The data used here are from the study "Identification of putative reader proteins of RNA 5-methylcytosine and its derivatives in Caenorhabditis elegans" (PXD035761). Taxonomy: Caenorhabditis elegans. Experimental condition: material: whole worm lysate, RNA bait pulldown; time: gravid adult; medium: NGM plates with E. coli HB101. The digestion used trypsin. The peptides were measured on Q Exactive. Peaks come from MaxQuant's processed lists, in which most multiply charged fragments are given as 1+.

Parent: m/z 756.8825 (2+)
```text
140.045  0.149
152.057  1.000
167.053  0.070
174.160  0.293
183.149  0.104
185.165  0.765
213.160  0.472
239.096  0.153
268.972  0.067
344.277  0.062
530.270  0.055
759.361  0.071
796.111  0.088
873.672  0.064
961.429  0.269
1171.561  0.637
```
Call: VLEPLSDTQYGYK (highly likely)
Mass error: -0.2 ppm
Backbone bonds with an ion: 5 of 12
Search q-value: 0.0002
Organism: Caenorhabditis elegans
Observed mass: 1511.750 Da
Stretches of unproven order: V1-L2, P4-L5, S6-D7, T8-Q9, Y10-K13
Labelled peaks:
530.270	y4
759.361	y6
961.429	y8
1171.561	y10
213.160	b2
185.165	a2